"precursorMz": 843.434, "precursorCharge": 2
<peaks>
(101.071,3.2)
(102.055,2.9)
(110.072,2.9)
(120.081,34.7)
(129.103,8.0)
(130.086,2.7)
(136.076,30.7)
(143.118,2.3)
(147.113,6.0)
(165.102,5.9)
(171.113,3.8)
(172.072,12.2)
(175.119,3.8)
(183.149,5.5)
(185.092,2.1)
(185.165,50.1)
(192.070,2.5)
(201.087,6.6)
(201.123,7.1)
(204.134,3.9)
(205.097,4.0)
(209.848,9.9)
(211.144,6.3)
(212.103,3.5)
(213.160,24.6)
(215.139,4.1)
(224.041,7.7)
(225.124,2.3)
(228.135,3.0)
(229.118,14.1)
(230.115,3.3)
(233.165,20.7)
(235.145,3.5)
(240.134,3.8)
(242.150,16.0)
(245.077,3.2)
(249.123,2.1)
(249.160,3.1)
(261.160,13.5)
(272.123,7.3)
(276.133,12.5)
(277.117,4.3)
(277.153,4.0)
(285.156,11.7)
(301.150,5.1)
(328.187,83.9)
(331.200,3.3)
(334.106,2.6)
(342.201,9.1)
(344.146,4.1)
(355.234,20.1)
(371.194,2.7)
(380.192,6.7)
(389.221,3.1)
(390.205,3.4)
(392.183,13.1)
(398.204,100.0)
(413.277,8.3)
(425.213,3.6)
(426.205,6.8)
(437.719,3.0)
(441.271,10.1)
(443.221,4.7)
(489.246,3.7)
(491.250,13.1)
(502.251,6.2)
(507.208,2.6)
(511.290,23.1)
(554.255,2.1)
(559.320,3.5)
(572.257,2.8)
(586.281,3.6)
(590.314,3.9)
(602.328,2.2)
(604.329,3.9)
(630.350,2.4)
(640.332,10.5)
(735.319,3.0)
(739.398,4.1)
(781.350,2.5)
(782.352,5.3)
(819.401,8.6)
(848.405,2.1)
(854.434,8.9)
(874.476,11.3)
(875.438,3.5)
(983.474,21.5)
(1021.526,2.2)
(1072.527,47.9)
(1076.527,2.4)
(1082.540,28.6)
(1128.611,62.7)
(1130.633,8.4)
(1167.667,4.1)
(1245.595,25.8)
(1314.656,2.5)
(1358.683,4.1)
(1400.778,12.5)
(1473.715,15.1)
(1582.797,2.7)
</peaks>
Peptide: VIDLYVEDVELPN(-17.03)GK
Confidence: 75%
Other contenders: none in contention
Explained peaks:
| m/z | ion |
|---|---|
| 102.055 | imm E |
| 129.103 | y1-H2O |
| 130.086 | y1-NH3 |
| 136.076 | imm Y |
| 147.113 | y1 |
| 183.149 | int(LP-CO) |
| 185.165 | a2 |
| 201.123 | int(ID-CO) |
| 204.134 | y2 |
| 211.144 | int(LP) |
| 213.160 | b2 |
| 229.118 | int(ID) |
| 245.077 | int(ED) |
| 249.160 | int(LY-CO) |
| 277.153 | int(LY) |
| 301.150 | y3 |
| 328.187 | b3 |
| 342.201 | int(IDL) |
| 344.146 | int(VED) |
| 380.192 | y4-H2O |
| 392.183 | int(DLY) |
| 398.204 | y4 |
| 413.277 | a4 |
| 441.271 | b4 |
| 491.250 | int(DLYV) |
| 507.208 | int(YVED) |
| 511.290 | y5 |
| 604.329 | b5 |
| 640.332 | y6 |
| 739.398 | y7 |
| 854.434 | y8 |
| 983.474 | y9 |
| 1082.540 | y10 |
| 1245.595 | y11 |
| 1358.683 | y12 |
| 1473.715 | y13 |

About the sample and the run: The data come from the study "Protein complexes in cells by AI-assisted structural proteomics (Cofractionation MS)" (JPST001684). In terms of species, the sample is from Bacillus subtilis subsp. subtilis str. 168. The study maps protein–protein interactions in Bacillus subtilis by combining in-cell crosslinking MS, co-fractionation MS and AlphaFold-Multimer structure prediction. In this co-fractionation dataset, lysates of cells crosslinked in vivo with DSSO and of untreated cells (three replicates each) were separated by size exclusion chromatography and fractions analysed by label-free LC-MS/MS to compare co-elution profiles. The protease used was trypsin. Source instrument: Q Exactive.